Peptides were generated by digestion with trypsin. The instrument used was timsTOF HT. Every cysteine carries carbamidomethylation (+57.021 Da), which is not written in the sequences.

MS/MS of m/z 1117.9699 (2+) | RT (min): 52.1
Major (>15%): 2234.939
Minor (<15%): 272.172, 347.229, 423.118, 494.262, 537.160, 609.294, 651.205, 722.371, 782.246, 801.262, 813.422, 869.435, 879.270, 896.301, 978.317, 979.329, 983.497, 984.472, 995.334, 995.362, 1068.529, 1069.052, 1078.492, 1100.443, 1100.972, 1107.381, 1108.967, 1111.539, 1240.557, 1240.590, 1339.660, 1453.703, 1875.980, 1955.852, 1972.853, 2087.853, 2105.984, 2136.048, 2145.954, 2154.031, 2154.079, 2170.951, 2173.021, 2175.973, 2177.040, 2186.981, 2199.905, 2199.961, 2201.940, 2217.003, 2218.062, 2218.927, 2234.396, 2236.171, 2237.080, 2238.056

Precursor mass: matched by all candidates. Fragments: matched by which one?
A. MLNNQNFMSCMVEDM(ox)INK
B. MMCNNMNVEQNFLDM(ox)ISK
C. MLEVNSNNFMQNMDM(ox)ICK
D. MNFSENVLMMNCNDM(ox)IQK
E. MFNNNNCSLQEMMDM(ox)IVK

Option B. b and y ions matched to peaks: 0 for A, 17 for B, 0 for C, 0 for D and 0 for E.

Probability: 0.99
Peaks accounted for: 347.229: y(3) | 423.118: b(3) | 494.262: y(4) | 537.160: b(4) | 609.294: y(5) | 651.205: b(5) | 722.371: y(6) | 782.246: b(6) | 869.435: y(7) | 879.270: b(7)-NH3 | 896.301: b(7) | 978.317: b(8)-NH3 | 983.497: y(8) | 995.362: b(8) | 1107.381: b(9)-NH3 | 1108.967: prec-H2O(2+) | 1111.539: y(9) | 1240.590: y(10) | 1339.660: y(11) | 1453.703: y(12) | 1955.852: y(16)-NH3 | 1972.853: y(16) | 2234.939: prec